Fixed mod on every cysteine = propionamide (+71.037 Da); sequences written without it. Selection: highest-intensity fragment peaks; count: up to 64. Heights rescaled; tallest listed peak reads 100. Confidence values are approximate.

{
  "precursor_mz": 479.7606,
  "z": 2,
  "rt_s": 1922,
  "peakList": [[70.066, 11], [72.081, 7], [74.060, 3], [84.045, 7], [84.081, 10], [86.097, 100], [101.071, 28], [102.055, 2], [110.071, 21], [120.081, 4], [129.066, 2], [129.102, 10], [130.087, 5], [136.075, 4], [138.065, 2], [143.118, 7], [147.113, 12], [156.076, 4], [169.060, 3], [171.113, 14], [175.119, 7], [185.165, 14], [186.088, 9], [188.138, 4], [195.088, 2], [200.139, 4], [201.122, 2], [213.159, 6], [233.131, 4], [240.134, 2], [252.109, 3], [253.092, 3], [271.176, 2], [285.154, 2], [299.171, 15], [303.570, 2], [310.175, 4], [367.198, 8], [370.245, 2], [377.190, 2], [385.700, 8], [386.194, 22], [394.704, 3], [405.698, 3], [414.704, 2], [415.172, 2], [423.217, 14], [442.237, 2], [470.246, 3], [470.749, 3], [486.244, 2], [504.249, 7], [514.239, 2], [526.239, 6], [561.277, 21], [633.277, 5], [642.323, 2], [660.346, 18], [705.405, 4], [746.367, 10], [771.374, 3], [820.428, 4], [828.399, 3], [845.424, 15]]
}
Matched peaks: 147.113 is y1; 310.175 is y2; 367.198 is y3; 561.277 is y5; 660.346 is y6; 394.704 is y7++; 845.424 is y8; 423.217 is y8++; 171.113 is b2; 299.171 is b3; 129.102 is y1-H2O; 130.087 is y1-NH3; 486.244 is y4-H2O; 771.374 is y7-NH3; 386.194 is y7-NH3++; 828.399 is y8-NH3; 414.704 is y8-NH3++; 143.118 is a2; 271.176 is a3; 470.749 is parent-H2O++; 186.088 is int GQ; 195.088 is int GH; 252.109 is int GHG; 285.154 is int GQV; 415.172 is int GHGY; 72.081 is immonium V; 84.045 is immonium Q-NH3; 84.081 is immonium K-NH3; 86.097 is immonium L/I; 101.071 is immonium Q; 110.071 is immonium H; 136.075 is immonium Y
Possible peptides:
1. LGQVGHGYK [99%]
Modified residues: none; Calculated monoisotopic mass: 957.5032 Da; Intensity explained: 73%; Cleavages seen: 7 of 8; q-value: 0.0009; Protein match: Short/branched chain specific acyl-CoA dehydrogenase, mitochondrial (ACADSB, Q5EAD4); Residues: 276-284; Protein's organism: Bos taurus; Precursor neutral mass: 957.507 Da

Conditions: The sample was sourced from Bos taurus. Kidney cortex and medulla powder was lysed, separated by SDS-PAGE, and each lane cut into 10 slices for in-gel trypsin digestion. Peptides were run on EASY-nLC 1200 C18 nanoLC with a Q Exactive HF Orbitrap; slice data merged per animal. Digest: trypsin. Source instrument: Q Exactive HF.